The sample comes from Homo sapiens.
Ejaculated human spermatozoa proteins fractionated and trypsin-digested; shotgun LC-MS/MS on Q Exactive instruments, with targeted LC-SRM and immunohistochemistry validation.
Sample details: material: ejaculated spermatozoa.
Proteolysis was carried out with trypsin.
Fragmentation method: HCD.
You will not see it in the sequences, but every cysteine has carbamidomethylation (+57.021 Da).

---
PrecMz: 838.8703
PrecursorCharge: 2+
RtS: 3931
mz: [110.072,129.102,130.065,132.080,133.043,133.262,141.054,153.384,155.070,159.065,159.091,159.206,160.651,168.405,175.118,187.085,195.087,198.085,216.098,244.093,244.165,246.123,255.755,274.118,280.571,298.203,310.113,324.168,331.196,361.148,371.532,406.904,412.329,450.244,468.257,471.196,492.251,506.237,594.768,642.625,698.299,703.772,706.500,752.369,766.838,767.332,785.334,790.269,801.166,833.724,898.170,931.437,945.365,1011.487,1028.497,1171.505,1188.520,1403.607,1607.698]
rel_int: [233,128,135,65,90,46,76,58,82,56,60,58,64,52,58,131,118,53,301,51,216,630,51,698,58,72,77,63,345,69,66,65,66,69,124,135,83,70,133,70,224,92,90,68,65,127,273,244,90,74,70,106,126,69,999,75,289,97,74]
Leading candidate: SWSQCPGCVFHSPK
Est. probability: 0.99
Modified residues: only the fixed ones
Elemental formula: C73H105N21O21S2
Calculated monoisotopic mass: 1675.7235 Da
Mass error: +1.5 ppm
Bond coverage: 8 of 13
Taxon: Homo sapiens
Measured neutral mass: 1675.726 Da
Explained peaks:
110.072  imm. H
129.102  y_1-18
133.043  imm. C(cam)
159.091  imm. W
198.085  int SQ-18
216.098  int SQ
244.165  y_2
246.123  a_2
274.118  b_2
331.196  y_3
361.148  b_3
450.244  y_4-18
468.257  y_4
471.196  b_4-18
506.237  y_9-17^2+
594.768  y_10^2+
931.437  y_8
1011.487  y_9-17
1028.497  y_9
1171.505  y_10-17
1188.520  y_10
1403.607  y_12